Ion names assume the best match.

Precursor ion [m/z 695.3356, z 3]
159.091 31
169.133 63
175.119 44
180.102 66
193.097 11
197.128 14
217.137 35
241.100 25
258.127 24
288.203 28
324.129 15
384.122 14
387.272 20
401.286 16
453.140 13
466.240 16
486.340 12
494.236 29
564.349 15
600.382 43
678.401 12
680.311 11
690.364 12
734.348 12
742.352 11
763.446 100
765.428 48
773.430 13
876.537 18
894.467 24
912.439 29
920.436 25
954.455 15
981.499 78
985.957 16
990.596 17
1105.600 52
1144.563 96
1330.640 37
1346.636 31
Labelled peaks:
- 175.119: y1+ +R
- 288.203: y2+ +L
- 401.286: y3+ +I
- 564.349: y4+ +Y
- 765.428: y6+ +SN
- 894.467: y7+ +E
- 981.499: y8+ +S
- 1144.563: y9+ +Y
- 1330.640: y10+ +W
- 734.348: y11++ +H
- 912.439: y15++
- 985.957: y16++ +M(+15.99)
- 197.128: b2-CH4SO+
- 324.129: internal GEH
- 159.091: imm(W)
Call: LM(+15.99)GLGEHWYSESNYILR
ID confidence: 0.95
Modified residues: oxidation on M2
Molecular formula: C94H138N24O28S
Monoisotopic mass: 2082.9833 Da
Precursor mass error: +0.8 ppm
Share of listed intensity explained: 42%
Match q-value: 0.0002
Source protein: Larval serum protein 1 alpha chain (Lsp1alpha, P11995)
Residues: 257-273
Protein's organism: Drosophila melanogaster
Precursor neutral mass: 2082.985 Da
Order not shown by the fragments: G3-E6, S12-N13

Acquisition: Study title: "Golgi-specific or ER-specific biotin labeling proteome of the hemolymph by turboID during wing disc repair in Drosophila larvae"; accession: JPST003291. The sample derives from Drosophila melanogaster. The sample: material: larval hemolymph; genotype: fat body Mgat2-V5-TurboID (Golgi-targeted); treatment: wing disc ablation. The protease used was trypsin. MS instrument: Q Exactive | fragmentation: HCD.